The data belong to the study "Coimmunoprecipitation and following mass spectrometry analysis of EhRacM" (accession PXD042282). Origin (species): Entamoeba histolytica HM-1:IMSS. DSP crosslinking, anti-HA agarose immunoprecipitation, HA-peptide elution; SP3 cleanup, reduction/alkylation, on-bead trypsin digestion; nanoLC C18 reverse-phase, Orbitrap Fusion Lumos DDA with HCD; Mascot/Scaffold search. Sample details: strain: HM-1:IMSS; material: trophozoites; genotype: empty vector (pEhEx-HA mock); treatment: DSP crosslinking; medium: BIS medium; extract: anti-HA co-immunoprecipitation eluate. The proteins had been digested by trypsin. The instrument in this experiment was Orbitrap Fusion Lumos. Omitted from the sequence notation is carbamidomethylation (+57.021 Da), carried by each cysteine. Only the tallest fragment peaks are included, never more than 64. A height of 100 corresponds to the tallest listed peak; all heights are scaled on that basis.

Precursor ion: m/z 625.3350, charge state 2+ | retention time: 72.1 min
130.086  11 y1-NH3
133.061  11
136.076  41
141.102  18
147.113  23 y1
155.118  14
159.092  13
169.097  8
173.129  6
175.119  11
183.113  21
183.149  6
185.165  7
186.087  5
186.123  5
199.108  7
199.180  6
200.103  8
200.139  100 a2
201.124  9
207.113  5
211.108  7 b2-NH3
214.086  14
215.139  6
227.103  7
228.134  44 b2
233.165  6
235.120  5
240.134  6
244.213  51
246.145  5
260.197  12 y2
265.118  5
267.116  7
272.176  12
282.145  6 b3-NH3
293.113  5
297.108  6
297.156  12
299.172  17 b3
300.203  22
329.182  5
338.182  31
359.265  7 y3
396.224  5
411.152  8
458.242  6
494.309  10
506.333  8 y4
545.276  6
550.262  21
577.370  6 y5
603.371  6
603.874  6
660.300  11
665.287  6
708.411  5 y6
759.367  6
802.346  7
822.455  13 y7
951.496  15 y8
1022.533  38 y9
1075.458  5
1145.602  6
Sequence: NLAENMAFVLK - almost certain, 99%
PTMs: none | Theoretical neutral mass: 1248.6536 Da | Precursor mass error: +1.4 ppm | Explained intensity: 38% | Bond coverage: 9 of 10 | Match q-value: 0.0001 | Neutral mass: 1248.655 Da